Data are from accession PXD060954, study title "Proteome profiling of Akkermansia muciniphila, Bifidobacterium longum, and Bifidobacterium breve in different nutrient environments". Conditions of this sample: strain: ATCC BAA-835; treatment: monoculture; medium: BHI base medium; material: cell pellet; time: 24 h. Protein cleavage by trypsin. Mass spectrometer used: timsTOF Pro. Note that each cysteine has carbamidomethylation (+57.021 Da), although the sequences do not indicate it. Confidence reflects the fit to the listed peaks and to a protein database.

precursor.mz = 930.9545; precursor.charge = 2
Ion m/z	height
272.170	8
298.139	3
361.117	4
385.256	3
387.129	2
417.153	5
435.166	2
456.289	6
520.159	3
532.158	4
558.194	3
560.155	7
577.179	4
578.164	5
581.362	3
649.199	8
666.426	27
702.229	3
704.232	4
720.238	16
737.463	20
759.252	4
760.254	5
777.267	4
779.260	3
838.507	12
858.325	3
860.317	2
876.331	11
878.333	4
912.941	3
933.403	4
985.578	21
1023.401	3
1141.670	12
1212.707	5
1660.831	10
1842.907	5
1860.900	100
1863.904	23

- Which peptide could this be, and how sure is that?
  EACGCAAGVFTAPIALPR
Confidence: 0.99

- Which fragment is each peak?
  1860.900 = prec, 666.426 = y6, 985.578 = y9, 737.463 = y7, 720.238 = b7, 1141.670 = y11, 838.507 = y8, 876.331 = b9, 1660.831 = y16, 649.199 = b6, 272.170 = y2, 560.155 = b5-H2O, 456.289 = y4, 578.164 = b5, 1212.707 = y12, 777.267 = b8, 361.117 = b3, 759.252 = b8-H2O, 385.256 = y3, 1023.401 = b10, 702.229 = b7-H2O, 858.325 = b9-H2O

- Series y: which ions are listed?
  y2, y3, y4, y6, y7, y8, y9, y11, y12 and y16.

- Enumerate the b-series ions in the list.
  b3, b5, b6, b7, b8, b9 and b10.

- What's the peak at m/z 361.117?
  The ion b3 accounts for m/z 361.117: the first 3 residues (EAC), charge 1+.